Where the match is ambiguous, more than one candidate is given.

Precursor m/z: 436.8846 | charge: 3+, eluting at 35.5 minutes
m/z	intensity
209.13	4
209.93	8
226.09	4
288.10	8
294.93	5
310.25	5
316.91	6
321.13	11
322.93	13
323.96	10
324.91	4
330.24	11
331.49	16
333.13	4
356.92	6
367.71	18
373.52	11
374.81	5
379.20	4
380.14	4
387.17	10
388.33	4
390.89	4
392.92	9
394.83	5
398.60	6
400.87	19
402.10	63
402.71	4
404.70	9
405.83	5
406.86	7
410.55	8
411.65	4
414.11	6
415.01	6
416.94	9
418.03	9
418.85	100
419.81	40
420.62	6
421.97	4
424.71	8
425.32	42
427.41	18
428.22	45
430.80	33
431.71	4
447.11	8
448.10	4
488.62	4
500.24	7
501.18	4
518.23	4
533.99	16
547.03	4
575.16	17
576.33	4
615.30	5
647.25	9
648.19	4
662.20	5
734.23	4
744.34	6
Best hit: KLEEFSGANADK (0.99)
Modified residues: none
Formula: C56H89N15O21
Precursor mass error: -2.9 ppm
Matched intensity: 21%
Backbone bonds with an ion: 6 of 11
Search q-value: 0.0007
Labelled peaks: 288.10 -> y6^2 | 331.49 -> y7^2 | 333.13 -> y3 | 367.71 -> b6^2 | 387.17 -> b7-18^2 | 430.80 -> parent-18^3 | 447.11 -> y4 | 518.23 -> y5 | 533.99 -> y10^2 | 575.16 -> y6 | 576.33 -> y6 M+1 | 647.25 -> b5 | 648.19 -> b5 M+1 | 662.20 -> y7 | 734.23 -> b6

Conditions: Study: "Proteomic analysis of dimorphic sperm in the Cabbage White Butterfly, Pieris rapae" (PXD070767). Biological source: Pieris rapae rapae. The study characterizes the sperm proteome of the Cabbage White butterfly, comparing fertilizing eupyrene sperm with anucleate apyrene sperm. Sperm morphs were separated by panning from wild-caught adult males, pooled three males per biological replicate (six per morph), and analyzed label-free with technical replicates. The sample: health: wild-caught adult male. enzyme=trypsin. Run on Orbitrap Fusion Lumos, fragmented with CID. The fragment scans are low resolution (about ±0.5 m/z).